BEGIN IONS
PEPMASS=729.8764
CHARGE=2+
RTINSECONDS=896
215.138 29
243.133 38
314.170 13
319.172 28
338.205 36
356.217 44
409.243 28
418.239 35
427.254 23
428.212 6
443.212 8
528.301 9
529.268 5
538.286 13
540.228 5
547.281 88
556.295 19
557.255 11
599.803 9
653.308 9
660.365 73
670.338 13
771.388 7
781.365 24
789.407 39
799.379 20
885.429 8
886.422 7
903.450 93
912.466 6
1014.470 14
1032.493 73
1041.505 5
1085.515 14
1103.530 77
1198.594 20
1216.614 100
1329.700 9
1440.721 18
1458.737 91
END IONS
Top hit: EILAENEIEVSRG (prob. 0.99)
Mods: none
Elemental formula: C61H103N17O24
Monoisotopic mass: 1457.7362 Da
Cleavages seen: 10 of 12
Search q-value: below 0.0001
Protein match: Iron transport multicopper oxidase FET5 (FET5, P43561)
Species: Saccharomyces cerevisiae
Observed mass: 1457.738 Da
Residues the ladder does not order: S11-G13
Fragment ions: y3 at 319.172, y4 at 418.239, y5 at 547.281, y6 at 660.365, y7 at 789.407, y8 at 903.450, y9 at 1032.493, y10 at 1103.530, y11 at 1216.614, y12 at 1329.700, b2 at 243.133, b3 at 356.217, b4 at 427.254, b5 at 556.295, b6 at 670.338, b7 at 799.379, b8 at 912.466, b9 at 1041.505, y5-18 at 529.268, y8-17 at 886.422, y10-18 at 1085.515, y11-18 at 1198.594, y11-18(2+) at 599.803, b3-18 at 338.205, b4-18 at 409.243, b5-18 at 538.286, b6-17 at 653.308, b7-18 at 781.365, a2 at 215.138, a5 at 528.301, a7 at 771.388, precursor at 1458.737, internal LAE at 314.170, internal LAEN at 428.212

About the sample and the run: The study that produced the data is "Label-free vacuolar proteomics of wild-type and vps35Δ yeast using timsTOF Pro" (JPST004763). Species: Saccharomyces cerevisiae. Experimental condition: strain: BY4741; material: isolated vacuoles; genotype: vps35 deletion; time: stationary phase. The peptides come from proteins digested with trypsin. For these measurements the instrument was timsTOF Pro.